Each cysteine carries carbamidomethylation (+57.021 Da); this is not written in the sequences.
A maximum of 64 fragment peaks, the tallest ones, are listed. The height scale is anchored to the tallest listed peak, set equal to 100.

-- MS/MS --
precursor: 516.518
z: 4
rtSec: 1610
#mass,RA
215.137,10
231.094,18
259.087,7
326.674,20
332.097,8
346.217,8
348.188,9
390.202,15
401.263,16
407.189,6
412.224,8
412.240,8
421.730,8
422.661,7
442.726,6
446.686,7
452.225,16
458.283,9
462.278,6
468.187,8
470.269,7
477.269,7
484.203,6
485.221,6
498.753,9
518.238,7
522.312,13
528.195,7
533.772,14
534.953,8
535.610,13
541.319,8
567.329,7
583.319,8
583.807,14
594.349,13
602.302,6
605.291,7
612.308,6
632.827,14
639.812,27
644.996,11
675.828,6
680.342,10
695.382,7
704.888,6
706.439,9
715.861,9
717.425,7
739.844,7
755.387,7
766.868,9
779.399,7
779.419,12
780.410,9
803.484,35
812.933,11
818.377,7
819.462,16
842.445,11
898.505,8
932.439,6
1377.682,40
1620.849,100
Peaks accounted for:
695.382	y7
842.445	y8
421.730	y8(2+)
704.888	y13(2+)
1620.849	y15
602.302	b11-H2O(2+)
215.137	a2
Suggested sequence: LEEAPDDRPVVFSAHGVPK, probability 25%; something else, probability 75%
Precursor neutral mass: 2062.043 Da

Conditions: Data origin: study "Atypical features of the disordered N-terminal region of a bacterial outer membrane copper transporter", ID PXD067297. The material is from Caulobacter vibrioides NA1000. Conditions of this sample: strain: NA1000; medium: PYE. The enzyme used for digestion was trypsin. The instrument in this experiment was timsTOF Pro.